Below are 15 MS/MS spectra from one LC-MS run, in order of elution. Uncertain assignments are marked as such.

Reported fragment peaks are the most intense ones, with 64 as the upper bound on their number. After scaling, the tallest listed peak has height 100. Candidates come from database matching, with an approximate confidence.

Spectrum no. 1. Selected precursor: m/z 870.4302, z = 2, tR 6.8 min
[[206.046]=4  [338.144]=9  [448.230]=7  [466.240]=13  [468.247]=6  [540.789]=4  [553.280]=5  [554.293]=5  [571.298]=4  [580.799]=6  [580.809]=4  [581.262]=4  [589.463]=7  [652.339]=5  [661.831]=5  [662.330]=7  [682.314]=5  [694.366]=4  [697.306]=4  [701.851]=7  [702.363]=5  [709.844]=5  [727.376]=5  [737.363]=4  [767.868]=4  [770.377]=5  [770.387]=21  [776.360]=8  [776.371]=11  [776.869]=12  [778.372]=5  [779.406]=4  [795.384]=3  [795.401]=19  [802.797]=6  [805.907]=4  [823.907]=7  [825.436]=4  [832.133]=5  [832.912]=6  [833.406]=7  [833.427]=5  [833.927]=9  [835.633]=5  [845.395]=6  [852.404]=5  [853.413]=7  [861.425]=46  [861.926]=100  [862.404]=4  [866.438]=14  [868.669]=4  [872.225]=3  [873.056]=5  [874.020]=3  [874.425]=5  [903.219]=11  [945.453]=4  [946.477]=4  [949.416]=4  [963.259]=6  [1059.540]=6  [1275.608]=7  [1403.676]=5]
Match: EAHKSEIAHRYNDLG
Confidence in the match: 99%
Alternative assignments: n/a
Theoretical neutral mass: 1738.8387 Da | Mass error: +4.1 ppm | Bonds covered: 13 of 14 | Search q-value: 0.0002
Peak assignments: y(5) = 581.262; y(6) = 737.363; y(7) = 874.425; y(8) = 945.453; y(12)^2 = 701.851; y(13)^2 = 770.387; y(14)^2 = 805.907; b(3) = 338.144; b(4) = 466.240; b(5) = 553.280; b(6) = 682.314; b(7) = 795.401; b(8) = 866.438; b(11)^2 = 661.831; b(13)^2 = 776.371; b(14)^2 = 832.912; b(4)-18 = 448.230; b(7)-17 = 778.372; b(10)-18^2 = 571.298; b(12)-18^2 = 709.844; b(13)-17^2 = 767.868; b(14)-18^2 = 823.907; precursor-18^2 = 861.425; precursor-17^2 = 861.926; b(11)^2 isotope = 662.330; b(13)^2 isotope = 776.869

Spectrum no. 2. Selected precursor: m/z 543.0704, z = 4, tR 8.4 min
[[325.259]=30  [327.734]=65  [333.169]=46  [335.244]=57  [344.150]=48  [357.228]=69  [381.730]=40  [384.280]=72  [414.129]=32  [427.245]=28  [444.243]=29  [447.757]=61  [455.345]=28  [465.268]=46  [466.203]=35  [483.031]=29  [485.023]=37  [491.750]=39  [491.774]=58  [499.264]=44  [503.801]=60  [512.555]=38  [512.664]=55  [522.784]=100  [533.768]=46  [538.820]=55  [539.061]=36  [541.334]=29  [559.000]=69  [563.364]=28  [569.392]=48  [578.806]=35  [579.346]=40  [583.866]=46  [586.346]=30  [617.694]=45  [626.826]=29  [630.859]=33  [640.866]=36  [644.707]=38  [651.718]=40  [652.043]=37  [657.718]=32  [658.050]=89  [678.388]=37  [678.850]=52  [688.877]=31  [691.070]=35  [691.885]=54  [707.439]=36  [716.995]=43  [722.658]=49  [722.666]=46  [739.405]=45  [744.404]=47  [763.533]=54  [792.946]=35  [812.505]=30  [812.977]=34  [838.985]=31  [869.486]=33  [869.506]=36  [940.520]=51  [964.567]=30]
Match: VVKKNILDSKPAANKKSELS
Confidence in the match: 60%
Alternative assignments: n/a
Peak assignments: y(10)^2 = 522.784; y(14)^2 = 744.404; y(18)^3 = 657.718; b(10)^2 = 563.364; y(13)-18^2 = 678.850; precursor-17^4 = 538.820

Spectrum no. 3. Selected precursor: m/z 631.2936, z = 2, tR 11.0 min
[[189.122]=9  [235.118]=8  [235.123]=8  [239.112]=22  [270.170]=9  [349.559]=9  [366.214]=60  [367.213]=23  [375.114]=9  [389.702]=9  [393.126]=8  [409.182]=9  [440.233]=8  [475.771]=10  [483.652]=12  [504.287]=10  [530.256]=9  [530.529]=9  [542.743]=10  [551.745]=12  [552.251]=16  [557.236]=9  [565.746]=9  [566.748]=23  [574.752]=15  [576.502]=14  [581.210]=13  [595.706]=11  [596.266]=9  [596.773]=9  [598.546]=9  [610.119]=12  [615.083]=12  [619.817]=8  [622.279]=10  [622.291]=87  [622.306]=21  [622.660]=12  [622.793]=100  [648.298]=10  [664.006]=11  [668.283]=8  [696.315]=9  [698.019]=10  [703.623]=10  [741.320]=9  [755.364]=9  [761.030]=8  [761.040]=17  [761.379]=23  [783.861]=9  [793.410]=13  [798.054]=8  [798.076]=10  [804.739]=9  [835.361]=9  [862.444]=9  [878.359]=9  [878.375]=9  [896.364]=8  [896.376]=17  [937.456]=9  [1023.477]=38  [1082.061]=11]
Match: HTSPESEGAPHL
Confidence in the match: 90%
Alternative assignments: n/a
Theoretical neutral mass: 1260.5735 Da | Mass error: -0.7 ppm | Bonds covered: 3 of 11 | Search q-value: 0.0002
Peak assignments: y(3) = 366.214; y(10) = 1023.477; b(2) = 239.112; b(9) = 896.376; b(11)^2 = 565.746; b(9)-18 = 878.359; precursor-18^2 = 622.291; precursor-18^2 isotope = 622.793

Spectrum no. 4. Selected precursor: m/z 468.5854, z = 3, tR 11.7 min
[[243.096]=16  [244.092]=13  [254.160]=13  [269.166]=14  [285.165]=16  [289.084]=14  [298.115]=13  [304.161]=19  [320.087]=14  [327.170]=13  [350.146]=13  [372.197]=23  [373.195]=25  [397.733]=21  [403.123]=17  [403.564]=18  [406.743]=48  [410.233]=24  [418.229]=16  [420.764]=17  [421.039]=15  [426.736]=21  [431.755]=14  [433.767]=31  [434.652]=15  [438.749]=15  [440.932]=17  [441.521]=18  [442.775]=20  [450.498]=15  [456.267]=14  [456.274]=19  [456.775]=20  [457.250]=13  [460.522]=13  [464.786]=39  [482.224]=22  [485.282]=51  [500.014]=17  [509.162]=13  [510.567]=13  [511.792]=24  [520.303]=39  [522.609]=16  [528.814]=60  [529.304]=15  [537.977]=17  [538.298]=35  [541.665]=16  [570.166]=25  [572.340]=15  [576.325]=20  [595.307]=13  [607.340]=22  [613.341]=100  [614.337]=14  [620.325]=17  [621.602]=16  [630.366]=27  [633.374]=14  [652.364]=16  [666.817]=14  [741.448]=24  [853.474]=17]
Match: RQSLQKAVQQSM
Confidence in the match: 99%
Alternative assignments: n/a
Theoretical neutral mass: 1402.7351 Da | Mass error: -0.5 ppm | Bonds covered: 7 of 11 | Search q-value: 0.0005
Peak assignments: b(2) = 285.165; b(3) = 372.197; b(4) = 485.282; b(5) = 613.341; b(7)^2 = 406.743; b(8)^2 = 456.274; b(9)^2 = 520.303; b(7)-18^2 = 397.733; b(9)-17^2 = 511.792; b(8)^2 isotope = 456.775

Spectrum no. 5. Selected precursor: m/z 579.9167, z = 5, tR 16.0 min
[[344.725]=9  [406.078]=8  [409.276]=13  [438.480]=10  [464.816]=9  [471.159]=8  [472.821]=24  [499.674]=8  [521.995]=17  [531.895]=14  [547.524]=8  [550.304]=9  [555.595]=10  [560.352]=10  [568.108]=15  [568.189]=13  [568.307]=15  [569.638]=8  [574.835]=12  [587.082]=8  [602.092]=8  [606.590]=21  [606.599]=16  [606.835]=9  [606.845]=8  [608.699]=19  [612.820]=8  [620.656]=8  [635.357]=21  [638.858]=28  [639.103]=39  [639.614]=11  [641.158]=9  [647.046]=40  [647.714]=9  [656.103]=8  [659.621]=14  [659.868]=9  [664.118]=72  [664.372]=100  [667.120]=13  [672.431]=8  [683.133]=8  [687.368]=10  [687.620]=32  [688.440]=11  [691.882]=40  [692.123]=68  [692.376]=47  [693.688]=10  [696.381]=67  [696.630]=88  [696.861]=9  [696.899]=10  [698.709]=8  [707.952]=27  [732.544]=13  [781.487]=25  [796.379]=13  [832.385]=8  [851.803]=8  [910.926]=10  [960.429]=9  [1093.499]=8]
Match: [Acetyl]-AETEERSLDNFFAKRDKKKKKER
Confidence in the match: 90%
Alternative assignments: n/a
Theoretical neutral mass: 2894.5363 Da | Mass error: +3.7 ppm | Bonds covered: 6 of 22 | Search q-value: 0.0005
Peak assignments: y(4) = 560.352; y(5) = 688.440; y(5)^2 = 344.725; y(7)^2 = 472.821; y(10)^2 = 672.431; y(11)^2 = 707.952; y(12)^2 = 781.487; b(14)-17^2 = 832.385

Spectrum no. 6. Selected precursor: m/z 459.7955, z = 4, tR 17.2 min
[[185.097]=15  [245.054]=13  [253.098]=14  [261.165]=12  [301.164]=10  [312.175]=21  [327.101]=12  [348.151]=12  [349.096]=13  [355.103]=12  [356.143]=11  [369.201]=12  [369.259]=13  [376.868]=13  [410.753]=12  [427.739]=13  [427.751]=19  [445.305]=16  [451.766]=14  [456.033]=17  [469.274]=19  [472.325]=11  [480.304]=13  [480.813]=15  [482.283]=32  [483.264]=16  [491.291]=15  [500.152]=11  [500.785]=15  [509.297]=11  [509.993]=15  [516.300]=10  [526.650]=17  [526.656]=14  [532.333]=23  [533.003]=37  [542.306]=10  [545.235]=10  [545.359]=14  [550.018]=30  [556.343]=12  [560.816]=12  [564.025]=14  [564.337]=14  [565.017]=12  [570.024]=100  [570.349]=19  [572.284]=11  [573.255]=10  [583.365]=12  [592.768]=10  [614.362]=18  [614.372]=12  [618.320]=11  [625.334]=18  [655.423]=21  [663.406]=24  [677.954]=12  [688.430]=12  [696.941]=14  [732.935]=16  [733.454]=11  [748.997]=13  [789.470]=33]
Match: KLIRVPLQRIHLGHR
Confidence in the match: 90%
Alternative assignments: n/a
Theoretical neutral mass: 1835.1482 Da | Mass error: +2.5 ppm | Bonds covered: 6 of 14 | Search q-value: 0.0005
Peak assignments: y(2) = 312.175; y(3) = 369.201; y(4) = 482.283; y(11)^2 = 663.406; y(13)^3 = 532.333; y(14)^3 = 570.024; b(11)^2 = 677.954; y(12)-17^2 = 732.935; y(13)-17^2 = 789.470

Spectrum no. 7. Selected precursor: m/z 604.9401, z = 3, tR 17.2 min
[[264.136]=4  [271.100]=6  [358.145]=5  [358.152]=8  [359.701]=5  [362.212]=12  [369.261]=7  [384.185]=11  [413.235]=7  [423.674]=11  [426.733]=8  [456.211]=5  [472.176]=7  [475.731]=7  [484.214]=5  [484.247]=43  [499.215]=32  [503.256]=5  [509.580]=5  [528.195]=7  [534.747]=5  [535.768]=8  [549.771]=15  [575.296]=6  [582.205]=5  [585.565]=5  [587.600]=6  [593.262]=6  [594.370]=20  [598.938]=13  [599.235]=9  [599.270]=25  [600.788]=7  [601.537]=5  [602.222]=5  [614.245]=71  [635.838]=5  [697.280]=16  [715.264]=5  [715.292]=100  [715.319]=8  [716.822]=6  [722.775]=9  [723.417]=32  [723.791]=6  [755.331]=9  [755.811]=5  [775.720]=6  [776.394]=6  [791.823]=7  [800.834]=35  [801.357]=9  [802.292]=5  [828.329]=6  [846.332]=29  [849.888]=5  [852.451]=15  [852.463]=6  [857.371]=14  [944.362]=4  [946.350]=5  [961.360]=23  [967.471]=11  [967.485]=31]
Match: VIRPQEEDMTDDLDH
Confidence in the match: 99%
Alternative assignments: n/a
Theoretical neutral mass: 1811.7996 Da | Mass error: -0.6 ppm | Bonds covered: 12 of 14 | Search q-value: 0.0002
Peak assignments: y(2) = 271.100; y(3) = 384.185; y(4) = 499.215; y(5) = 614.245; y(6) = 715.292; y(6)^2 = 358.145; y(7) = 846.332; y(7)^2 = 423.674; y(8) = 961.360; y(12)^2 = 722.775; y(13)^2 = 800.834; y(14)^2 = 857.371; b(3) = 369.261; b(5) = 594.370; b(6) = 723.417; b(6)^2 = 362.212; b(7) = 852.463; b(7)^2 = 426.733; b(8) = 967.485; b(8)^2 = 484.247; b(9)^2 = 549.771; b(12)^2 = 715.319; y(6)-18 = 697.280; y(7)-18 = 828.329; y(8)-18^2 = 472.176; y(13)-18^2 = 791.823; b(8)-17^2 = 475.731; precursor-18^3 = 598.938; precursor-17^3 = 599.270; int. PQEED = 599.235

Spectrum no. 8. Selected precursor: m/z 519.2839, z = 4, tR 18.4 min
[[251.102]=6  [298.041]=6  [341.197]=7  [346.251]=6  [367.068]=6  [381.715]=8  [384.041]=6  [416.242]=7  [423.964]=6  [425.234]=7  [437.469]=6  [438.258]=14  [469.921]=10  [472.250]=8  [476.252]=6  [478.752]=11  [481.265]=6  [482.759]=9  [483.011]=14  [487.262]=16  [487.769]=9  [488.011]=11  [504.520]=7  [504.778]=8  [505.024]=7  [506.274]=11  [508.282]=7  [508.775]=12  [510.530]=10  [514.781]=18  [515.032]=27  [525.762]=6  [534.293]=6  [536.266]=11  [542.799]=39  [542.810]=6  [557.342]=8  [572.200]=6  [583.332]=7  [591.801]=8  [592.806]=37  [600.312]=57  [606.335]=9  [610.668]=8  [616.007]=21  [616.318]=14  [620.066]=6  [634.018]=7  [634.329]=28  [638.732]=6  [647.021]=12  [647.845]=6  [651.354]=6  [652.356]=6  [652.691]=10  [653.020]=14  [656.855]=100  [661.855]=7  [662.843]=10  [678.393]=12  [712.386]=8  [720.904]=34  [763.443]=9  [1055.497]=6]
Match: TQRTFKLDYSRDRFLK
Confidence in the match: 90%
Alternative assignments: n/a
Theoretical neutral mass: 2073.1120 Da | Mass error: -2.6 ppm | Bonds covered: 6 of 15 | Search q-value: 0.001
Peak assignments: y(5) = 678.393; y(8)^2 = 542.799; y(9)^2 = 600.312; y(10)^2 = 656.855; y(11)^2 = 720.904; b(4) = 487.262; b(5) = 634.329; b(6)^2 = 381.715; b(7)^2 = 438.258; y(9)-17^2 = 591.801; y(10)-18^2 = 647.845; y(11)-17^2 = 712.386; b(5)-18 = 616.318; a(5) = 606.335; precursor-18^4 = 514.781; precursor-17^4 = 515.032; int. YS = 251.102

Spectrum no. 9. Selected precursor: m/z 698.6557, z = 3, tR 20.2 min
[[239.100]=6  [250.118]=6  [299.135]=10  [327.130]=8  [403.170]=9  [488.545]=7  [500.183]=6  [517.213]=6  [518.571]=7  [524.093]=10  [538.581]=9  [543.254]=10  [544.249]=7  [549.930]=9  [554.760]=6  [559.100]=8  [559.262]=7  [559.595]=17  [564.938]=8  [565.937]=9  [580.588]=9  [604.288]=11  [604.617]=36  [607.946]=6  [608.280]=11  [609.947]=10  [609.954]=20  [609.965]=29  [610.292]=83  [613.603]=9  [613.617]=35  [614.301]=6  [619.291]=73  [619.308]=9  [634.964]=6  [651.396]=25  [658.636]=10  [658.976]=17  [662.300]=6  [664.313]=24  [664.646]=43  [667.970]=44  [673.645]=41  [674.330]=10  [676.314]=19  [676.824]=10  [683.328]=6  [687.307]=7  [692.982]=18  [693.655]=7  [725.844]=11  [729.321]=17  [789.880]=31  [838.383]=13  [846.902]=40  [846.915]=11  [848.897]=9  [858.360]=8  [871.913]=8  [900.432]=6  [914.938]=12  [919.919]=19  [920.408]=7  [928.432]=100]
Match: [Acetyl]-AASRDADEIHKDVQNYYG
Confidence in the match: 99%
Alternative assignments: n/a
Theoretical neutral mass: 2092.9450 Da | Mass error: +0.1 ppm | Bonds covered: 11 of 17 | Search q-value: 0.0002
Peak assignments: y(2) = 239.100; y(11)^2 = 683.328; y(15)^3 = 608.280; b(5) = 543.254; b(6) = 614.301; b(7) = 729.321; b(8) = 858.360; b(10)^2 = 554.760; b(12)^2 = 676.314; b(13)^2 = 725.844; b(14)^2 = 789.880; b(15)^2 = 846.902; b(16)^2 = 928.432; y(11)-18^2 = 674.330; b(6)-17^2 = 299.135; b(11)-17^2 = 610.292; b(15)-17^2 = 838.383; b(16)-17^2 = 919.919; precursor-17^3 = 692.982

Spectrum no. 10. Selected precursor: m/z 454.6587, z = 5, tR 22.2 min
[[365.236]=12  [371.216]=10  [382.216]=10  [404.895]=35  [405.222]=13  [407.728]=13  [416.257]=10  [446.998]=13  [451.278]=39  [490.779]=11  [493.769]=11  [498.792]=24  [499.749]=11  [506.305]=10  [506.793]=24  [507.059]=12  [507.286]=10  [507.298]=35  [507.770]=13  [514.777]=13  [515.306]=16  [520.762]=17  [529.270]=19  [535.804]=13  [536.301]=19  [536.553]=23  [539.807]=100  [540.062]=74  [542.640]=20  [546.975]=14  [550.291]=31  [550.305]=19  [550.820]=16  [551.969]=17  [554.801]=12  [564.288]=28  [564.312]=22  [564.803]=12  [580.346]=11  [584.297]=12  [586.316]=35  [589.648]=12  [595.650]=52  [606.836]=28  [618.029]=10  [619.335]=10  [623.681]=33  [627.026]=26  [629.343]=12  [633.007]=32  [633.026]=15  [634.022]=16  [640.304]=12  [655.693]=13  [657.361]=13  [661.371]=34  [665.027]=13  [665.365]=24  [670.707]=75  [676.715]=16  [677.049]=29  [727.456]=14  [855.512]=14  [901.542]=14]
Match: [Acetyl]-AMNGRARKEAIQATARELLK
Confidence in the match: 90%
Alternative assignments: n/a
Theoretical neutral mass: 2268.2485 Da | Mass error: +3.8 ppm | Bonds covered: 6 of 19 | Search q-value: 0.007
Peak assignments: y(6)^2 = 365.236; y(8) = 901.542; y(8)^2 = 451.278; y(9)^2 = 515.306; b(10)^2 = 564.288; b(17)^3 = 633.007; b(18)^3 = 670.707; y(9)-18^2 = 506.305; y(9)-17^2 = 506.793

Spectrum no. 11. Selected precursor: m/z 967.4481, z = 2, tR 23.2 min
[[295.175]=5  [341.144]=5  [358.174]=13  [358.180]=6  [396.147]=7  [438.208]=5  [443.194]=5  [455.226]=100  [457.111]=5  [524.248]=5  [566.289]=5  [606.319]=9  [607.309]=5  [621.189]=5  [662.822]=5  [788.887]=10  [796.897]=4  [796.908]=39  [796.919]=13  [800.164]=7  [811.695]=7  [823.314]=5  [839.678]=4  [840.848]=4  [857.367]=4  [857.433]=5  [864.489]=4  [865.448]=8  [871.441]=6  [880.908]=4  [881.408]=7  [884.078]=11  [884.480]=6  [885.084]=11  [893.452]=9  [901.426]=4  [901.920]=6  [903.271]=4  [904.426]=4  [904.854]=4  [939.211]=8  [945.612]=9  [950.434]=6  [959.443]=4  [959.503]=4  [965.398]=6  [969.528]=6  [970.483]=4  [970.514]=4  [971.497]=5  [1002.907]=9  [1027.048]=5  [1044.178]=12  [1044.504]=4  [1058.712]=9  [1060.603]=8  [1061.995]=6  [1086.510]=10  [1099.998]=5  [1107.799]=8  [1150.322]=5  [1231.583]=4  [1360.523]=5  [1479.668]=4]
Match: [Acetyl]-SHEKSFLVSGDSYPPQN
Confidence in the match: 90%
Alternative assignments: n/a
Theoretical neutral mass: 1932.8854 Da | Mass error: -1.9 ppm | Bonds covered: 7 of 16 | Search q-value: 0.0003
Peak assignments: y(3) = 358.174; y(4) = 455.226; b(3) = 396.147; b(4) = 524.248; b(7) = 871.441; b(8) = 970.514; b(13) = 1479.668; b(16)^2 = 901.426; y(3)-17 = 341.144; int. YPP = 358.180; b(16)^2 isotope = 901.920

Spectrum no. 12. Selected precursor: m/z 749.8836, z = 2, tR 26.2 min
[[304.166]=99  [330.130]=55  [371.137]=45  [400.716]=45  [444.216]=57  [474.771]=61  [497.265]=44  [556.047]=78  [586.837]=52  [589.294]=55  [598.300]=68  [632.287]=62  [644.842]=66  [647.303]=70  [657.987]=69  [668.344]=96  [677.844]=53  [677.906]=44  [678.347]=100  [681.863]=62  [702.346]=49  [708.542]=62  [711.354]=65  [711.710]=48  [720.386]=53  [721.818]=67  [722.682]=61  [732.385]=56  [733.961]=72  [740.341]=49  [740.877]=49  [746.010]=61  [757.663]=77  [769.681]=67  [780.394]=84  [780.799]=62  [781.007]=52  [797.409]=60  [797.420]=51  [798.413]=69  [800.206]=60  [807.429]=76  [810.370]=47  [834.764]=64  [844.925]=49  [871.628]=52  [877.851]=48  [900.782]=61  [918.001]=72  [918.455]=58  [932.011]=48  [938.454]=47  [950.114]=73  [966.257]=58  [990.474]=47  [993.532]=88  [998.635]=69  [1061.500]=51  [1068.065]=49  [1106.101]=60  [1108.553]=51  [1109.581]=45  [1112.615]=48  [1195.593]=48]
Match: AVGDTKPQPVDSWV
Confidence in the match: 90%
Alternative assignments: n/a
Theoretical neutral mass: 1497.7464 Da | Mass error: +4.2 ppm | Bonds covered: 5 of 13 | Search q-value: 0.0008
Peak assignments: y(2) = 304.166; y(6) = 702.346; b(5) = 444.216; b(8) = 797.420; b(10) = 993.532; b(10)^2 = 497.265; b(11) = 1108.553; b(12) = 1195.593; b(12)^2 = 598.300; b(8)-17 = 780.394; b(12)-18^2 = 589.294; precursor-18^2 = 740.877

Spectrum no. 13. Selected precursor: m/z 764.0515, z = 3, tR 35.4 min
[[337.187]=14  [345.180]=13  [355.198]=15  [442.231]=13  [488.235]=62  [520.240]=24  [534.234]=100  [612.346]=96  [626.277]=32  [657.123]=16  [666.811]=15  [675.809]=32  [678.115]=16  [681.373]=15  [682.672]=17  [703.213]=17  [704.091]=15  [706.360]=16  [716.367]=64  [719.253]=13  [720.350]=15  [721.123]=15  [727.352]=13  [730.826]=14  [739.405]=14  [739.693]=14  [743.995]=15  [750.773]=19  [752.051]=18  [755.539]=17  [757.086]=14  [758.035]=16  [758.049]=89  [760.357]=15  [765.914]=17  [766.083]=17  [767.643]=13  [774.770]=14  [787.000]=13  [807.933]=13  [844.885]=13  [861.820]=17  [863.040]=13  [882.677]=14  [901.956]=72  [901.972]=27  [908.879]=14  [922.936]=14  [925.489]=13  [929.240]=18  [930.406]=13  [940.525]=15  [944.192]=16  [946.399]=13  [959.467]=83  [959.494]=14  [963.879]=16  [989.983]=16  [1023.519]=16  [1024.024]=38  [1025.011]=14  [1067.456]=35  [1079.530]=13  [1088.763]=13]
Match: [Acetyl]-TTKDPESEHPSVTLFRQYL
Confidence in the match: 90%
Alternative assignments: n/a
Theoretical neutral mass: 2289.1277 Da | Mass error: +2.2 ppm | Bonds covered: 8 of 18 | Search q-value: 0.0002
Peak assignments: y(7) = 940.525; y(10)^2 = 612.346; y(15)^2 = 901.956; y(16)^2 = 959.467; y(17)^2 = 1023.519; y(18)^3 = 716.367; b(4) = 488.235; b(8) = 930.406; b(9) = 1067.456; b(9)^2 = 534.234; b(11)^2 = 626.277; b(12)^2 = 675.809; b(3)-18 = 355.198; b(12)-18^2 = 666.811; b(17)-17^2 = 989.983; precursor-18^3 = 758.049; int. TKDP = 442.231; y(17)^2 isotope = 1024.024

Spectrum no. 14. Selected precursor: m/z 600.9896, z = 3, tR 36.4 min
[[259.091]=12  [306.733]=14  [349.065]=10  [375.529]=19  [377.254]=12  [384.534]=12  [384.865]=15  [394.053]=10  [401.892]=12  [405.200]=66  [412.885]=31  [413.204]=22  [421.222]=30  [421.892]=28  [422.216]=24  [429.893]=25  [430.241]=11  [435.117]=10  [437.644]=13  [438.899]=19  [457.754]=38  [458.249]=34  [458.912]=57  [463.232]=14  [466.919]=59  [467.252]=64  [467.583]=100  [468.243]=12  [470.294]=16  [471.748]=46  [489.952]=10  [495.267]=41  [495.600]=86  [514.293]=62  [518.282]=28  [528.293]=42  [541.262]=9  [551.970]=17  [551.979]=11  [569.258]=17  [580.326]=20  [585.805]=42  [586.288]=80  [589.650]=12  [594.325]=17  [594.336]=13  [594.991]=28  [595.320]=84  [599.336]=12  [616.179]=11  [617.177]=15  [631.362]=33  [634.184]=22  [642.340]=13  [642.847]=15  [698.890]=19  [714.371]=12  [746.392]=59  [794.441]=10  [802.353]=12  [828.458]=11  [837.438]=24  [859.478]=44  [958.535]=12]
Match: KGEDGVKEVLDILKEE
Confidence in the match: 99%
Alternative assignments: n/a
Theoretical neutral mass: 1799.9517 Da | Mass error: -2.6 ppm | Bonds covered: 8 of 15 | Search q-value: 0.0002
Peak assignments: y(3) = 405.200; y(4) = 518.282; y(5) = 631.362; y(6) = 746.392; y(7) = 859.478; y(7)^2 = 430.241; y(8) = 958.535; b(6) = 586.288; b(7) = 714.371; b(8)^2 = 422.216; b(9)^2 = 471.748; b(10)^2 = 528.293; b(11)^2 = 585.805; b(12)^2 = 642.340; b(13)^2 = 698.890; y(2)-18 = 259.091; y(10)-18^2 = 599.336; b(6)-17 = 569.258; b(8)-18^2 = 413.204; b(9)-17^2 = 463.232; precursor-18^3 = 594.991; precursor-17^3 = 595.320; int. KEVL = 470.294; b(12)^2 isotope = 642.847

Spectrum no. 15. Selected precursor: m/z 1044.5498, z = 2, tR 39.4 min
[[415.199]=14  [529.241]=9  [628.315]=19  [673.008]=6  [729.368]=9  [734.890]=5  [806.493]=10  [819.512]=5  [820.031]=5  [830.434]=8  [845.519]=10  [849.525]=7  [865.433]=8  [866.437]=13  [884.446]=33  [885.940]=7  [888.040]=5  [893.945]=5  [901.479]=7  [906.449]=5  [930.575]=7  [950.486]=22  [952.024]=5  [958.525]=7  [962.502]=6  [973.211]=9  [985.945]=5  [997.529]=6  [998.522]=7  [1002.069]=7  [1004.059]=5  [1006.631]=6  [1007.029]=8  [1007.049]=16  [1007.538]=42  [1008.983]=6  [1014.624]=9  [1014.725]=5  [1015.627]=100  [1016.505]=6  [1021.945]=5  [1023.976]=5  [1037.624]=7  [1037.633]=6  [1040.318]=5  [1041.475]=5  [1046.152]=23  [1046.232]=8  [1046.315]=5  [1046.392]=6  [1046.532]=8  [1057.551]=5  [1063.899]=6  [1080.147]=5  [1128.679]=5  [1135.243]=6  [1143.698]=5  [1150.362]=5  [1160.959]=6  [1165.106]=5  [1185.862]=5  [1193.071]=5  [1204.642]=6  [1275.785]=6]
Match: [Acetyl]-MLQNVTPHKLPGEGNAGLLG
Confidence in the match: 99%
Alternative assignments: n/a
Theoretical neutral mass: 2087.0834 Da | Mass error: +0.8 ppm | Bonds covered: 10 of 19 | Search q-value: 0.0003
Peak assignments: y(10) = 884.446; y(11) = 997.529; y(18)^2 = 901.479; b(3) = 415.199; b(4) = 529.241; b(5) = 628.315; b(10) = 1204.642; b(16)^2 = 865.433; b(17)^2 = 893.945; b(18)^2 = 950.486; b(19)^2 = 1007.029; y(10)-18 = 866.437; b(19)-17^2 = 998.522

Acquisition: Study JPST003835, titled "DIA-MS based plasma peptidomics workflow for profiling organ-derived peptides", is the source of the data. Sample origin: Mus musculus. Which protease was used? None; the peptides were measured undigested. Mass spectrometer used: timsTOF HT.